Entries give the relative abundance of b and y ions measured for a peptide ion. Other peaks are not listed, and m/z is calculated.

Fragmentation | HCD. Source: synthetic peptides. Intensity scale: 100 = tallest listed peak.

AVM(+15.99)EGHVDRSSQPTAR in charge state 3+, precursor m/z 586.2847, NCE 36
171.113 29 b(2)
175.119 17 y(1)
222.632 4 y(4) 2+
318.148 9 b(3)
444.257 24 y(4)
451.744 27 y(8) 2+
506.237 4 b(9) 2+
509.257 20 y(9) 2+
558.791 31 y(10) 2+
572.315 3 y(5)
627.321 36 y(11) 2+
655.832 100 y(12) 2+
659.347 6 y(6)
720.353 84 y(13) 2+
746.379 10 y(7)
793.871 53 y(14) 2+
902.480 3 y(8)

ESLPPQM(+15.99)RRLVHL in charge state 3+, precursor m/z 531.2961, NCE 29
132.102 7 y(1)
217.082 8 b(2)
269.161 2 y(2)
583.335 21 y(9) 2+
631.861 100 y(10) 2+
688.403 13 y(11) 2+
730.893 5 b(12) 2+
731.919 10 y(12) 2+

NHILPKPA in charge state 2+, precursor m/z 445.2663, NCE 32
187.108 100 y(2)
252.109 65 b(2)
315.203 3 y(3)
365.193 47 b(3)
388.245 7 y(7) 2+
400.742 3 b(7) 2+
412.255 9 y(4)
478.277 19 b(4)
525.340 9 y(5)
638.424 6 y(6)
703.425 2 b(6)

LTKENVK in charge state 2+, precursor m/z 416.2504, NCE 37
147.113 65 y(1)
215.139 17 b(2)
246.181 23 y(2)
309.184 15 y(5) 2+
343.198 14 b(6) 2+
359.708 22 y(6) 2+
360.224 55 y(3)
489.267 100 y(4)
586.320 7 b(5)
617.362 76 y(5)
718.409 77 y(6)

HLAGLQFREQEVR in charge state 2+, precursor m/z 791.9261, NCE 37
175.119 73 y(1)
251.150 100 b(2)
274.187 86 y(2)
322.187 9 b(3)
379.209 12 b(4)
403.230 9 y(3)
492.293 8 b(5)
531.289 17 y(4)
620.352 7 b(6)
631.336 4 y(10) 2+
655.336 4 b(11) 2+
660.331 11 y(5)
666.855 16 y(11) 2+
704.870 3 b(12) 2+
723.397 12 y(12) 2+
923.521 5 b(8)
1052.564 5 b(9)
1091.559 3 y(8)
1180.622 5 b(10)
1309.665 43 b(11)
1332.702 8 y(11)

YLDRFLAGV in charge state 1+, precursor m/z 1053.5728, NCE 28
548.283 26 b(4)
662.398 100 y(6)
695.351 8 b(5)
777.425 5 y(7)
808.435 6 b(6)
879.472 12 b(7)
936.494 9 b(8)

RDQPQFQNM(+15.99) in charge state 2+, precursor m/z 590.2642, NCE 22
166.053 36 y(1)
272.135 7 b(2)
280.096 87 y(2)
313.156 2 b(5) 2+
386.690 4 b(6) 2+
400.194 100 b(3)
408.155 32 y(3)
450.720 5 b(7) 2+
497.247 6 b(4)
507.741 11 b(8) 2+
555.223 35 y(4)
625.305 72 b(5)
683.282 2 y(5)
772.374 68 b(6)
780.334 57 y(6)
900.432 96 b(7)
908.393 2 y(7)
1014.475 33 b(8)